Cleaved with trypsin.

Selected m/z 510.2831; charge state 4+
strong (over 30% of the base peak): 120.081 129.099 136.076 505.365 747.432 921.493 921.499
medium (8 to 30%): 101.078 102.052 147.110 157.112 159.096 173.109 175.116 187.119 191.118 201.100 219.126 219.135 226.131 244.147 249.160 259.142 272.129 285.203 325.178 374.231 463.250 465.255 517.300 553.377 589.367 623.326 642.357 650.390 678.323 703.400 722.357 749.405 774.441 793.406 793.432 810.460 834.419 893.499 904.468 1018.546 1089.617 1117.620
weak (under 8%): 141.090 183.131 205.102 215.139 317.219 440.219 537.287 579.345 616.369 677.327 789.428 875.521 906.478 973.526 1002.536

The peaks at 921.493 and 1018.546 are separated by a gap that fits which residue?
The spacing of 97.053 matches proline (P), whose residue mass is 97.053.

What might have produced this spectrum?
KAGQTHLGQPVFASVAEAVK
ID confidence: 99%

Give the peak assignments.
ion	m/z
b3-H2O++	120.081
y1	147.110
y3	317.219
y5	517.300
y6	616.369
b6	623.326
y7	703.400
y8	774.441
b8	793.432
a9	893.499
b9-NH3	904.468
b9	921.493
y9	921.499
b10	1018.546
a11	1089.617
b11	1117.620

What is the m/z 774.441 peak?
m/z 774.441 is due to y8, that is, the last 8 residues (ASVAEAVK), charge 1+.

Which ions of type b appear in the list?
b6, b8, b9, b10 and b11.

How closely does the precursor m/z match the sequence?
Calc. m/z 510.2825, error +1.3 ppm.